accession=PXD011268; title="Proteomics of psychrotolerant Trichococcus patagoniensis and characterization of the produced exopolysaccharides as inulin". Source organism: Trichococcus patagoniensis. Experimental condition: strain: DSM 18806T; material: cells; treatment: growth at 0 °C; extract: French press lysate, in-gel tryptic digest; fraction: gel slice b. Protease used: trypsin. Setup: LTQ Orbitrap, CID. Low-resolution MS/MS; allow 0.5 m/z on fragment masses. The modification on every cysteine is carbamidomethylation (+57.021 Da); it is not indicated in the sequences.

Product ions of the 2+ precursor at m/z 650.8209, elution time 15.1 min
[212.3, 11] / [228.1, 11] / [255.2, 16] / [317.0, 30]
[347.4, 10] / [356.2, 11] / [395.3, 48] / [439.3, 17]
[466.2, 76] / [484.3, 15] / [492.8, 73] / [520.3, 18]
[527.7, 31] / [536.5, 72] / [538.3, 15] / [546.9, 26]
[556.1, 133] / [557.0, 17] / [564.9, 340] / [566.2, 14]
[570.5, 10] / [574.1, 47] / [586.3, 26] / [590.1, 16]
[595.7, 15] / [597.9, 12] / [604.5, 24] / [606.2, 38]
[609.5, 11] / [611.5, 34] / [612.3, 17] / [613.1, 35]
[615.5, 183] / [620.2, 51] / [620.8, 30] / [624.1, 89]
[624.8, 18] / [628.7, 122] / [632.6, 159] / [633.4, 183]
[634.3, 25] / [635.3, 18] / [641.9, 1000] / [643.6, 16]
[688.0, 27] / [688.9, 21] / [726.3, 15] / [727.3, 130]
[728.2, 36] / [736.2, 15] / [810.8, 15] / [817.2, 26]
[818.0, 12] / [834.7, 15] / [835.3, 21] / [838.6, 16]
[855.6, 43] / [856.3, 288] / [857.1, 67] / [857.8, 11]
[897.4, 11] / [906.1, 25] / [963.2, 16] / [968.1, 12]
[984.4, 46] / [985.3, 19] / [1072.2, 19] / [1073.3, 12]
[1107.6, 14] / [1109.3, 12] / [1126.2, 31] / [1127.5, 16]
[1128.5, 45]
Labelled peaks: 641.9 parent-H2O 2+, 564.9 y10 2+, 856.3 y7, 615.5 y11 2+, 556.1 b6-H2O or y10-H2O 2+, 727.3 y6, 466.2 y4, 492.8 y8 2+, 536.5 y9 2+, 857.1 y7 M+1, 395.3 y3, 574.1 b6, 984.4 y8, 1128.5 y10, 728.2 y6 M+1, 613.1 y5, 317.0 b4, 817.2 b8-H2O, 835.3 b8, 985.3 y8 M+1
Shortlist:
1) ATGSKENFAGYR (99%)
Molecular formula: C56H85N17O19 | Error: +5.0 ppm | Matched intensity: 65%